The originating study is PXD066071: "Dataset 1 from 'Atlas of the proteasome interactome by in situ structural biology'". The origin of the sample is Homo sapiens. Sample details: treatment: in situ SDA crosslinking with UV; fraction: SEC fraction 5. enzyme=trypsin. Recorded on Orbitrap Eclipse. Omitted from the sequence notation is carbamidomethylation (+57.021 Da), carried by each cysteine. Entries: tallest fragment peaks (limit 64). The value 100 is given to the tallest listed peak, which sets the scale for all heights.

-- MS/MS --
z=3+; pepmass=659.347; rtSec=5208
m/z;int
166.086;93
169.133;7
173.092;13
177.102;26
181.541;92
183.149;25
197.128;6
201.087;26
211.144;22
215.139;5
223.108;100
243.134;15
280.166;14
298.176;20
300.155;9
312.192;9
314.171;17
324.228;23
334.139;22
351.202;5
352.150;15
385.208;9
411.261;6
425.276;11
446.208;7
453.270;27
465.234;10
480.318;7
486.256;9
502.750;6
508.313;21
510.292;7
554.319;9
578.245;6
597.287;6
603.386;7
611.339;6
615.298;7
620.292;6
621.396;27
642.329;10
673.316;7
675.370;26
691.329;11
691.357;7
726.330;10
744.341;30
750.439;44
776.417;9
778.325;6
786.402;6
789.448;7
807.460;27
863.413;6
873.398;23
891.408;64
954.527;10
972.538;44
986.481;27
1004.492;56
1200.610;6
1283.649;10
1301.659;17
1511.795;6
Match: AELATEEFLPVTPILEGF, secure
Elemental formula: C93H142N18O29 | Monoisotopic mass: 1975.0190 Da | Backbone bonds with an ion: 14 of 17 | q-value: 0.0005 | Protein match: 26S proteasome non-ATPase regulatory subunit 2 (PSMD2, Q13200) | Residues: 880-897 | Specificity: one end was not made by the enzyme
Fragment ions:
y_1	166.086
int(PV-CO)	169.133
a_2	173.092
int(LP-CO)	183.149
int(PV)	197.128
b_2	201.087
int(LP)	211.144
int(EL-CO)	215.139
y_2	223.108
int(EL)	243.134
int(PVT-H2O)	280.166
int(PVT)	298.176
int(LEG)	300.155
int(TPI)	312.192
b_3	314.171
int(PIL)	324.228
y_3-H2O	334.139
y_3	352.150
b_4	385.208
int(LPVT)	411.261
int(TPIL)	425.276
int(PILE)	453.270
y_4	465.234
b_5	486.256
int(PVTPI)	508.313
int(PILEG)	510.292
b_6-H2O	597.287
b_6	615.298
int(PVTPIL)	621.396
y_6	675.370
b_7-H2O	726.330
b_7	744.341
y_7	776.417
a_8	863.413
b_8-H2O	873.398
b_8	891.408
y_9-H2O	954.527
y_9	972.538
b_9-H2O	986.481
b_9	1004.492
b_11	1200.610
b_12-H2O	1283.649
b_12	1301.659
b_14	1511.795